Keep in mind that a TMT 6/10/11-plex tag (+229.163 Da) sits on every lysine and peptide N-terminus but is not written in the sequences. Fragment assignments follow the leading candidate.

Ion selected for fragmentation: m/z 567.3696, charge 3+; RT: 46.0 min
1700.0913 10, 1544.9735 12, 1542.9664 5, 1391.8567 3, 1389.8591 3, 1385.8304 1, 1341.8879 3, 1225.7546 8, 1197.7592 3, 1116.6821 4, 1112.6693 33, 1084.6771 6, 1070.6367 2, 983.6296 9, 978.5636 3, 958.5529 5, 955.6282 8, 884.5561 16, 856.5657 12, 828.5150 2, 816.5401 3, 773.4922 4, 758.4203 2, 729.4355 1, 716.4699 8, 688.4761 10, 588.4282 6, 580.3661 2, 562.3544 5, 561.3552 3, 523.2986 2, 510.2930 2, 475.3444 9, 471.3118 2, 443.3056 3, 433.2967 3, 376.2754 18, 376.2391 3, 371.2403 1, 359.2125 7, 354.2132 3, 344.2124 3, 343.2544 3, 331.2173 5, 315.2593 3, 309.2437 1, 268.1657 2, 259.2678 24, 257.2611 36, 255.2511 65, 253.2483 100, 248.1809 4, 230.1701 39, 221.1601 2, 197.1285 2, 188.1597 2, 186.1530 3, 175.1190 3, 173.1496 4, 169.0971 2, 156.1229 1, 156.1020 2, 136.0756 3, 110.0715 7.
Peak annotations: cleaved tag 230.1701 | b6+ 1112.6693 | y1+ 376.2754 | b4+ 884.5561 | a4+ 856.5657 | precursor+ 1700.0913 | a2+ 688.4761 | b5+ 983.6296 | y2+ 475.3444 | a5+ 955.6282 | b2+ 716.4699 | b7+ 1225.7546 | b1+ 359.2125 | y3+ 588.4282 | a6+ 1084.6771 | a1+ 331.2173 | y5+ 816.5401 | a7+ 1197.7592 | y8+ 1341.8879 | internal PAVEL 510.2930 | internal PAV 268.1657
Call: EKPAVELVK
Posterior probability: 99%
Molecular formula: C70[13C]12H141N14[15N]3O20
Theoretical neutral mass: 1699.0852 Da
Explained intensity: 39%
Bond coverage: 7 of 8
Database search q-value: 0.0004
Precursor neutral mass: 1699.087 Da

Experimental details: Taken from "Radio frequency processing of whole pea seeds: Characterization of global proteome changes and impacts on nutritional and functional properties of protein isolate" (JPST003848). Derived from Lathyrus oleraceus subsp. oleraceus. The sample: material: seed protein isolate. The proteins were cleaved with trypsin. Acquisition instrument: Q Exactive.